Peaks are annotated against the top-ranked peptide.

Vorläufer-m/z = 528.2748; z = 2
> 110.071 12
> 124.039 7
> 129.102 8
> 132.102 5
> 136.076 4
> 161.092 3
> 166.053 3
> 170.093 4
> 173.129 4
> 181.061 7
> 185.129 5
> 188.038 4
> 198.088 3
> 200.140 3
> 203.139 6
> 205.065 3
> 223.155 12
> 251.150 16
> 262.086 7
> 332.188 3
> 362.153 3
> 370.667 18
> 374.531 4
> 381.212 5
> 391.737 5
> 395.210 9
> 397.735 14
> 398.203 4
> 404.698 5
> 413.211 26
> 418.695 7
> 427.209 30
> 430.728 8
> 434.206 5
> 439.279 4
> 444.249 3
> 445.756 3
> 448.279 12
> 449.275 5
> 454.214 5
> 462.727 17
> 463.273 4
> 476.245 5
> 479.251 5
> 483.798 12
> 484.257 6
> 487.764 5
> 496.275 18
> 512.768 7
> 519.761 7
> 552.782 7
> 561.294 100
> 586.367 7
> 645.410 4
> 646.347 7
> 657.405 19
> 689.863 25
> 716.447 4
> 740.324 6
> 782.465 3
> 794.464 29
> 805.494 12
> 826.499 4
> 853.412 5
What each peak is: 132.102 -> y(1) +I | 203.139 -> y(2) +A | 586.367 -> y(5) +RNL | 657.405 -> y(6) +A | 794.464 -> y(7) +H | 397.735 -> y(7)++ | 262.086 -> b(2) +NM[+15.9949] | 740.324 -> b(6) | 370.667 -> b(6)++ | 853.412 -> b(7) +L | 427.209 -> b(7)++ | 462.727 -> b(8)++ +A | 185.129 -> y(2)-H2O | 198.088 -> b(2)-CH4SO | 362.153 -> b(6)-NH3++ | 418.695 -> b(7)-NH3++ | 454.214 -> b(8)-NH3++ | 496.275 -> precursor-CH4SO++ | 519.761 -> precursor-NH3++ | 479.251 -> int(HARN) | 110.071 -> imm. H
Assignment: NM[+15.9949]HARNLAI [0.50]; or NM[+15.9949]HARNLAL [0.50]
Observed mass: 1054.535 Da

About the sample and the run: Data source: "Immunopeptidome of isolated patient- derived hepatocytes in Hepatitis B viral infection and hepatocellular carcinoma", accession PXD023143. The sample originates from Homo sapiens. Recorded for this sample: extract: HLA-I bound peptides (immunoprecipitation). Was there a digestion step? No, the peptides were measured without protease treatment. Fragmentation by HCD; spectra measured on Orbitrap Fusion Lumos.